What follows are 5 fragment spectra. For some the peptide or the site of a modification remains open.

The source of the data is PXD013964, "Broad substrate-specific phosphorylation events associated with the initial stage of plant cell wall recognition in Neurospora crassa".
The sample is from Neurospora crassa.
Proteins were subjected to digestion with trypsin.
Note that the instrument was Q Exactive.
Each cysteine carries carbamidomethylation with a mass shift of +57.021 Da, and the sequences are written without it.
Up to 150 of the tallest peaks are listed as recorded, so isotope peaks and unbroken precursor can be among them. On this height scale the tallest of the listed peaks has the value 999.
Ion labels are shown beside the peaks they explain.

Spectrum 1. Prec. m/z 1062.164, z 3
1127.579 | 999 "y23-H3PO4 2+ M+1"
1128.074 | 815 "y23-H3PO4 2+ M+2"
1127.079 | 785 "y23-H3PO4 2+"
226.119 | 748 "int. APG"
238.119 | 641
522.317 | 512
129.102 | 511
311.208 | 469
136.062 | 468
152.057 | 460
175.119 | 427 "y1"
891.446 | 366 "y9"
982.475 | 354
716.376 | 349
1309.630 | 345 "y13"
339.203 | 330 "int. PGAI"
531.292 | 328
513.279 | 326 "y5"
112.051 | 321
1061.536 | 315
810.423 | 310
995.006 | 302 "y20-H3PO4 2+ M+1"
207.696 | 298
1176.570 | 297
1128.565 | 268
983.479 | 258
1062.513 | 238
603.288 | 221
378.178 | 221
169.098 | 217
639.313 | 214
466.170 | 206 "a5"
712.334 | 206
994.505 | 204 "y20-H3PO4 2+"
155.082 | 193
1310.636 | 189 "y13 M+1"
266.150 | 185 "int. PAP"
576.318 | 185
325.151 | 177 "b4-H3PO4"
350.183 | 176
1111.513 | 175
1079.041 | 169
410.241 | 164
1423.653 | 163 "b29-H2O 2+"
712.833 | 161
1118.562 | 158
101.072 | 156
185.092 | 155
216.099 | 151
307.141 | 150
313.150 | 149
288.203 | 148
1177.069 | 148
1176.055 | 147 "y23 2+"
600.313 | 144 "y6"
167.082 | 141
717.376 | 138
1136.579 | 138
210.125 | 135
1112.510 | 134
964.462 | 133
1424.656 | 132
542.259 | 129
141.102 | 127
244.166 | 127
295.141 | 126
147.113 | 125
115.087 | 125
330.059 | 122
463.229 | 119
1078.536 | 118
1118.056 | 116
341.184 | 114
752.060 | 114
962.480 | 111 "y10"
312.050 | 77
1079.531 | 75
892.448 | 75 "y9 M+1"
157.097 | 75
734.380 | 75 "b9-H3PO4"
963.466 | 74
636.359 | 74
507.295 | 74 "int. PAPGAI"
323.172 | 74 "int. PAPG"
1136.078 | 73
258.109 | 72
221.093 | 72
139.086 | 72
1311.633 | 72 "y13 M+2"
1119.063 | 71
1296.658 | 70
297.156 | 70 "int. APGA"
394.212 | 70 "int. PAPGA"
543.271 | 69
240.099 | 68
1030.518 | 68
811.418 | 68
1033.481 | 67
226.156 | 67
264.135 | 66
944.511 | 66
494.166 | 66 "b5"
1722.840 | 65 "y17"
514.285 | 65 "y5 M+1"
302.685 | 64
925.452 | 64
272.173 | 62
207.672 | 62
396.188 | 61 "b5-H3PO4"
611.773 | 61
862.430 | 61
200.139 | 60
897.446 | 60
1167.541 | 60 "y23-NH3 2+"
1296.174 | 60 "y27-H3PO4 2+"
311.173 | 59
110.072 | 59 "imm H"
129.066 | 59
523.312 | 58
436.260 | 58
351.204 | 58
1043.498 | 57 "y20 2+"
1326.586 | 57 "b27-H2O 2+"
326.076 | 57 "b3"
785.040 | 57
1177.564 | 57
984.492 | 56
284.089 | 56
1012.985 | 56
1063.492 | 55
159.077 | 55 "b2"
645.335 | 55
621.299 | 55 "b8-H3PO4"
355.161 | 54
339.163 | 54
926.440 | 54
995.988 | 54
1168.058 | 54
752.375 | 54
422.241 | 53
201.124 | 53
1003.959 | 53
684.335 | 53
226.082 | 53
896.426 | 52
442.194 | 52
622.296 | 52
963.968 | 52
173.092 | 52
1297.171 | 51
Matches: {"ASS[Phospho]PAPGAIPPAPVS[Phospho]PTSKPSYAPGHSPPGSR selected as M+2": "low", "AS[Phospho]SPAPGAIPPAPVS[Phospho]PTSKPSYAPGHSPPGSR selected as M+2": "very low", "ASS[Phospho]PAPGAIPPAPVSPTS[Phospho]KPSYAPGHSPPGSR selected as M+2": "very low", "ASS[Phospho]PAPGAIPPAPVSPT[Phospho]SKPSYAPGHSPPGSR selected as M+2": "very low"}
Observed mass: 3183.470 Da (M+2 peak)

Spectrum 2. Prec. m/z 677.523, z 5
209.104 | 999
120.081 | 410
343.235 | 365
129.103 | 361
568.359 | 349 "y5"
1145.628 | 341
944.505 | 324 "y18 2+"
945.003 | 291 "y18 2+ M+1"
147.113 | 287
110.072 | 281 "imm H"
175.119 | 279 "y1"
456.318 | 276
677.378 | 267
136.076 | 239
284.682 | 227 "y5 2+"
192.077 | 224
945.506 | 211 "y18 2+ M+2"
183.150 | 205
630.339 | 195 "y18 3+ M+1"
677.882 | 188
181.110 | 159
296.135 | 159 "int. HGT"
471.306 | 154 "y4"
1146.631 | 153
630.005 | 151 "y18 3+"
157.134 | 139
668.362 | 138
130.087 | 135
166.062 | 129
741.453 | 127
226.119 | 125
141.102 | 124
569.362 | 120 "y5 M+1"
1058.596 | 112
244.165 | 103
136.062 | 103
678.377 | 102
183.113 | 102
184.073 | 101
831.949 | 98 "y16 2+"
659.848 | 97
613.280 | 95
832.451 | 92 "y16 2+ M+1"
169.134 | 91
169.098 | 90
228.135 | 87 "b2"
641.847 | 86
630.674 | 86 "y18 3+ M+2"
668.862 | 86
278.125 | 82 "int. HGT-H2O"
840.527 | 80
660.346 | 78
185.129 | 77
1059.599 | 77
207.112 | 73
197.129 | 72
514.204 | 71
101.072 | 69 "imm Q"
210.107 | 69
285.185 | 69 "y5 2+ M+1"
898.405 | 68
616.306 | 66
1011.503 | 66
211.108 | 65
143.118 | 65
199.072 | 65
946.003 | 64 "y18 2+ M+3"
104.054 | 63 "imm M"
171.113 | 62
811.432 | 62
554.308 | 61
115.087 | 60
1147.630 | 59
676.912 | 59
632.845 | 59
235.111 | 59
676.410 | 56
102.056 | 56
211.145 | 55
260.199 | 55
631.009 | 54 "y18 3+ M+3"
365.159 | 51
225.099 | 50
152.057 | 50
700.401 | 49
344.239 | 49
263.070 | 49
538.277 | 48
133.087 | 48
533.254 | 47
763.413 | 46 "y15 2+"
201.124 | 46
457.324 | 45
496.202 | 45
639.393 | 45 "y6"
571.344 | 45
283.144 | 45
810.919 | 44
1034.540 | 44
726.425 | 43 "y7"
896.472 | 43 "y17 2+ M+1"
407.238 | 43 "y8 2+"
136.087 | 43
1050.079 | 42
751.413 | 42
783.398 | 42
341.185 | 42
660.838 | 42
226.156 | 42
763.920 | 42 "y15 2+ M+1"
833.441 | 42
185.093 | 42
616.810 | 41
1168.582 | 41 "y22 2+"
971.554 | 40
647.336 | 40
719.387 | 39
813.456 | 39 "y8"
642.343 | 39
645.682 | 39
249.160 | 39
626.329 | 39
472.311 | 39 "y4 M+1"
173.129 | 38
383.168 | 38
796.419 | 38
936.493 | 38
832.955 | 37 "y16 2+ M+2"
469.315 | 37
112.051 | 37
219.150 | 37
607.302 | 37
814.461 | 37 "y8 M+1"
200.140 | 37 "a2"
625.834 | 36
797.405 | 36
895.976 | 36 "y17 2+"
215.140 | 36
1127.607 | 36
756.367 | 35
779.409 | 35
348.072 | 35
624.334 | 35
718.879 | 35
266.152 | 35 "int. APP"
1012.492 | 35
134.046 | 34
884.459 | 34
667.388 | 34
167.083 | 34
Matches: {"INGTST[Phospho]PHGTGT[Phospho]PIPQHIRPMSGASSAPPAKR selected as M+2": "very low", "IN[Deamidated]GT[Phospho]STPHGTGT[Phospho]PIPQHIRPMSGASSAPPAKR selected as M+1": "very low", "INGTS[Phospho]TPHGTGT[Phospho]PIPQHIRPMSGASSAPPAKR selected as M+2": "very low", "INGT[Phospho]STPHGTGT[Phospho]PIPQHIRPMSGASSAPPAKR selected as M+2": "very low"}
Observed mass: 3382.579 Da (M+2 peak)

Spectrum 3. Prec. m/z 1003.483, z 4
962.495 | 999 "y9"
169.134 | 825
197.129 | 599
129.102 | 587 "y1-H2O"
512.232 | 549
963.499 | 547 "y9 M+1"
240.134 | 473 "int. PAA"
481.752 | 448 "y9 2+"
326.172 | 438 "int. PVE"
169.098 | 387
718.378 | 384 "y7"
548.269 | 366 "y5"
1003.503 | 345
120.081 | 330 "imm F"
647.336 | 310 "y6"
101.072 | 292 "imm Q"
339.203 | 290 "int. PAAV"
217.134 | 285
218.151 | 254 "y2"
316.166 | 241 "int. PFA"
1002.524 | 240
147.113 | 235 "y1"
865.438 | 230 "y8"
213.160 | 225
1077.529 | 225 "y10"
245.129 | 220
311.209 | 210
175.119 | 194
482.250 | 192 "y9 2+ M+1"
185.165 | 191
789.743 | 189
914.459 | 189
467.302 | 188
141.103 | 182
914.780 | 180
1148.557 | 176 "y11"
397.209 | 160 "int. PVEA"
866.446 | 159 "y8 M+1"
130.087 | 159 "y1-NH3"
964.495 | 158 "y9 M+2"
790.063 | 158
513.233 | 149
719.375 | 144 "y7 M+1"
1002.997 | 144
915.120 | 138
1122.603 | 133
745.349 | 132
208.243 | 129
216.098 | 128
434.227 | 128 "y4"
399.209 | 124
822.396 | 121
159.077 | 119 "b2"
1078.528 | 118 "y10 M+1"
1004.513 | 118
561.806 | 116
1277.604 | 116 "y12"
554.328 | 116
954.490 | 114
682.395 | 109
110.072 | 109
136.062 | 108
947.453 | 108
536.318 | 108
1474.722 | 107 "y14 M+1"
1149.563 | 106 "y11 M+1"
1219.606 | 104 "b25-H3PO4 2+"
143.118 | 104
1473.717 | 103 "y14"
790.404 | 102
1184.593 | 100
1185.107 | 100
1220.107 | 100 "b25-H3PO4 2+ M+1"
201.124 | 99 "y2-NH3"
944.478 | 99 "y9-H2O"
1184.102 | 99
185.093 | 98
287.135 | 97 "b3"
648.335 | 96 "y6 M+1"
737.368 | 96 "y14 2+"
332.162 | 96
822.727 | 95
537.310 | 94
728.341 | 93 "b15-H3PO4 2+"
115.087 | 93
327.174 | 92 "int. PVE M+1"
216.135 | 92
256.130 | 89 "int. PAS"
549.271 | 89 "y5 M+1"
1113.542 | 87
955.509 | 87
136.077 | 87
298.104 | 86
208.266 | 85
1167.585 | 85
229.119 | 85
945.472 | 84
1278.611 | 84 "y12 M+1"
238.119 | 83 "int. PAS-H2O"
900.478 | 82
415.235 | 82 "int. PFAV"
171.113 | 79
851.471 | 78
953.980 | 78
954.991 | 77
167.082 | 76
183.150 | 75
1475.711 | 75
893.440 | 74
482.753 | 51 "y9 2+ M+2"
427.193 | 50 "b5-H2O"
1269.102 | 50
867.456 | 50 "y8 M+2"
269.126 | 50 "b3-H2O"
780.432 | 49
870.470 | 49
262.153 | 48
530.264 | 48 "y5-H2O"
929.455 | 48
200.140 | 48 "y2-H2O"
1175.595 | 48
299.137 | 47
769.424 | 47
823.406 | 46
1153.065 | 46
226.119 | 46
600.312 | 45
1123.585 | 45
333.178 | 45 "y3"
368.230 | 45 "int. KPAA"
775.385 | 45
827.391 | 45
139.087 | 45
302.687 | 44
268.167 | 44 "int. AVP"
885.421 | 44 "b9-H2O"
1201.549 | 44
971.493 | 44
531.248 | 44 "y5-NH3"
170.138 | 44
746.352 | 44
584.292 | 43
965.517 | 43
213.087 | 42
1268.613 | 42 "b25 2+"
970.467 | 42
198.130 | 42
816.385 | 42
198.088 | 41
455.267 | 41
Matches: {"TGQSATSNRPMS[Phospho]PASITSQSKPAAVPVEADPFAVNTDAK selected as M+2": "low", "TGQS[Phospho]ATSNRPMSPASITSQSKPAAVPVEADPFAVNTDAK selected as M+2": "very low", "TGQSATS[Phospho]NRPMSPASITSQSKPAAVPVEADPFAVNTDAK selected as M+2": "very low", "TGQSAT[Phospho]SNRPMSPASITSQSKPAAVPVEADPFAVNTDAK selected as M+2": "very low"}
Observed mass: 4009.903 Da (M+2 peak)

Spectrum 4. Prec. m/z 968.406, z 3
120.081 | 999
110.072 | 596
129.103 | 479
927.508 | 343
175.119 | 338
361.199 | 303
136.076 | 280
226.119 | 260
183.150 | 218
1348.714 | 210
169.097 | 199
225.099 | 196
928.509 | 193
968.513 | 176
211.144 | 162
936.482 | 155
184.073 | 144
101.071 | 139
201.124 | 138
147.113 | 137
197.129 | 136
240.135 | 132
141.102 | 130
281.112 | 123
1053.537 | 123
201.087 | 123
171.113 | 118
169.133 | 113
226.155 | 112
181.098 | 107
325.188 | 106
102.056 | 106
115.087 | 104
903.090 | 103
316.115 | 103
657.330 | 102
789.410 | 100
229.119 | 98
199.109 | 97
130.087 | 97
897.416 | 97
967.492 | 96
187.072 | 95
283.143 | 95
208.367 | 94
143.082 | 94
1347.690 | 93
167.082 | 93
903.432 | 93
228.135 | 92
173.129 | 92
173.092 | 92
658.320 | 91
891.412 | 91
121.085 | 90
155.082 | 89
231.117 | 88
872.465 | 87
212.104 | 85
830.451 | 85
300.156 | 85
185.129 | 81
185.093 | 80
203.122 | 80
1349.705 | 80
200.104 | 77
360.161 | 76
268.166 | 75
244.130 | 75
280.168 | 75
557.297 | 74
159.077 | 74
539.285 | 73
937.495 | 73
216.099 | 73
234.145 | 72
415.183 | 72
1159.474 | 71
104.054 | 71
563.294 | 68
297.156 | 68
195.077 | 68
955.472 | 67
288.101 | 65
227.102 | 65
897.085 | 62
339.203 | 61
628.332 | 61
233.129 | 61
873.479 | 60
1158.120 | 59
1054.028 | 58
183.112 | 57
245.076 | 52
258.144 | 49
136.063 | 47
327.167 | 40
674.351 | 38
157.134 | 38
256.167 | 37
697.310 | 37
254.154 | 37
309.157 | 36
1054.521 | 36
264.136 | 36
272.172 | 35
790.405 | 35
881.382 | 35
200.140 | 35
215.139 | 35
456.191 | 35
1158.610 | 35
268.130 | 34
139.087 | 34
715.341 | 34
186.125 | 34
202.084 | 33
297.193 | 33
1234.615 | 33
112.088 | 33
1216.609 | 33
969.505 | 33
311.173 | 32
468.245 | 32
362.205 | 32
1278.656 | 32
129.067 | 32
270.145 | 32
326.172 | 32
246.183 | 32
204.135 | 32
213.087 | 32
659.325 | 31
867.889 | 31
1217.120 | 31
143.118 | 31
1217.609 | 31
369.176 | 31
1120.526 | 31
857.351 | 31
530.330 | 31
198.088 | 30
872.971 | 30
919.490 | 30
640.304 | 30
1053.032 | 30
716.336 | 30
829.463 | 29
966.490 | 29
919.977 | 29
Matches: not identified
Observed mass: 2902.196 Da

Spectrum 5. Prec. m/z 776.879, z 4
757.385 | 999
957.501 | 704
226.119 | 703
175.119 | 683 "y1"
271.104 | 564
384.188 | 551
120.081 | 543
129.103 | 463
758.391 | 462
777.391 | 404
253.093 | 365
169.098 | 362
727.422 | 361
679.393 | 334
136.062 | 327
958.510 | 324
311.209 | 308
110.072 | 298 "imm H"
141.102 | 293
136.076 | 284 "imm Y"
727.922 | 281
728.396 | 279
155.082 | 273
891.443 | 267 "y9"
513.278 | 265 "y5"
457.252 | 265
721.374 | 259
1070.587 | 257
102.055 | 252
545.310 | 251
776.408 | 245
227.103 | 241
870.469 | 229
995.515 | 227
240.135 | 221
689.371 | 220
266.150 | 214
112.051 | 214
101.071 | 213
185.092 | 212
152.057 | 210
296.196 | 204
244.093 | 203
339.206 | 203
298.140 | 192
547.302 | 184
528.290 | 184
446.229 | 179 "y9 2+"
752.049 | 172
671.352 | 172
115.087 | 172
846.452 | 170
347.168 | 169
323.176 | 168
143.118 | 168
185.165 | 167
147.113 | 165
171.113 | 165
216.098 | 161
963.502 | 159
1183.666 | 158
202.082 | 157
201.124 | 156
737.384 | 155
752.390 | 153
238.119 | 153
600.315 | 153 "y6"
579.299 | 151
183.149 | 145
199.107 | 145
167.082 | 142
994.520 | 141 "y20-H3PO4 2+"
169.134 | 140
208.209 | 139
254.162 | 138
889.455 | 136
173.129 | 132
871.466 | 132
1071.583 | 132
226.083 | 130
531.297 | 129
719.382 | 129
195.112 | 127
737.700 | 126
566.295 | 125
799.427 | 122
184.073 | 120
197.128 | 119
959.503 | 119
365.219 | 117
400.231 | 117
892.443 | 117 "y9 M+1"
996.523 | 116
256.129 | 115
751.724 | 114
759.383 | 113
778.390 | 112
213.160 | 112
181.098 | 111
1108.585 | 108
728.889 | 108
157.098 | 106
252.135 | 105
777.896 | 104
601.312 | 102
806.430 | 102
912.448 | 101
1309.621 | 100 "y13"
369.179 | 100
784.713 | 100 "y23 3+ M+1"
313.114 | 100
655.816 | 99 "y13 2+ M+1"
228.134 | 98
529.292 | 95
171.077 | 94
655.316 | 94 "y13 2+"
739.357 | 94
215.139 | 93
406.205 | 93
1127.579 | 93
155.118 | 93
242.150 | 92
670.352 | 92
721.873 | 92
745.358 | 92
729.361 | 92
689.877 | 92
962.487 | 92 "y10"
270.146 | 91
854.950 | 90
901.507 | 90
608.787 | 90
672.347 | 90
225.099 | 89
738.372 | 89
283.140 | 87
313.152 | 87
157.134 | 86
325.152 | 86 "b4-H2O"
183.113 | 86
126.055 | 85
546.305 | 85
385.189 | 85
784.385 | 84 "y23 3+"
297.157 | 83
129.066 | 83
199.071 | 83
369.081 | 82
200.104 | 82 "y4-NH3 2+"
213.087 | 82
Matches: {"ASSPAPGAIPPAPVS[Phospho]PTSKPSYAPGHSPPGSR selected as M+2": "very low", "ASS[Phospho]PAPGAIPPAPVSPTSKPSYAPGHSPPGSR selected as M+2": "very low"}
Observed mass: 3103.487 Da (M+2 peak)